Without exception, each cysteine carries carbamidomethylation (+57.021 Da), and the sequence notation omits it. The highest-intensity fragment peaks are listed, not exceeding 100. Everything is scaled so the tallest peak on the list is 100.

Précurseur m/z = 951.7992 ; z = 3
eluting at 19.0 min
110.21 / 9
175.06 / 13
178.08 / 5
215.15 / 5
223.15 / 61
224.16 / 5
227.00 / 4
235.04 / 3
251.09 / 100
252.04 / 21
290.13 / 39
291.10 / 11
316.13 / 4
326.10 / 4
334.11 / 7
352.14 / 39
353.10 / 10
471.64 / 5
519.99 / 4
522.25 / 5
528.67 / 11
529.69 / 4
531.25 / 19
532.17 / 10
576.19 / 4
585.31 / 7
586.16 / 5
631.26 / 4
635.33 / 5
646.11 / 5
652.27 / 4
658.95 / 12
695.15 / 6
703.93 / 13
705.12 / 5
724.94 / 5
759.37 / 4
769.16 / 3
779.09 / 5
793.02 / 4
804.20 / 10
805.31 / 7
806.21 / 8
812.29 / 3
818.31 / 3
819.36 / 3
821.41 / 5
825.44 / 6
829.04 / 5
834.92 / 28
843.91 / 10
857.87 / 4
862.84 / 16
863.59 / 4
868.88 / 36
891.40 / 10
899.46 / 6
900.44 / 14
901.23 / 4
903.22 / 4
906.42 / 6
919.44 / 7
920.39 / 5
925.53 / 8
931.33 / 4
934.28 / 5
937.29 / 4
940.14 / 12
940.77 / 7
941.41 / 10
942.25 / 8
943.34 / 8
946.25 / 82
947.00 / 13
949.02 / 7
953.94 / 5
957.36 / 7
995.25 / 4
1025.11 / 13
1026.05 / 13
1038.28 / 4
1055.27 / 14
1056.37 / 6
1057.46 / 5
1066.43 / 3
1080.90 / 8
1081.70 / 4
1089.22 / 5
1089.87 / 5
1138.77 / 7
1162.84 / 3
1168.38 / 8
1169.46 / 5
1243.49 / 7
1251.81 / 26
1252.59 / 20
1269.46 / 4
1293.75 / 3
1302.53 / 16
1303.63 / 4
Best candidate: HLTPEVQHNIFMHTINHSADNLER (98%)
Elemental formula: C123H189N39O38S | Monoisotopic mass: 2852.3776 Da | Mass error: -0.7 ppm | From protein: Integrator complex subunit 10 (IntS10, Q9VZM7) | Location: 108-131
Labelled peaks: 175.06 y1, 223.15 a2, 251.09 b2, 290.13 b5++, 334.11 b3-H2O, 352.14 b3, 353.10 b3 M+1, 528.67 b9++ or y9++, 531.25 y4, 658.95 b11++, 703.93 y12++, 793.02 b13++, 804.20 y7, 843.91 b14++, 868.88 y22+++, 899.46 y15++, 941.41 y8, 1025.11 y17++, 1168.38 y10, 1251.81 y21++, 1302.53 y22++

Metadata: Organisms in this study: Drosophila melanogaster and Homo sapiens. Conditions of this sample: strain: S2. Enzymatic digestion was performed using trypsin. MS instrument: Orbitrap Fusion. The fragment scans are low resolution (about ±0.5 m/z).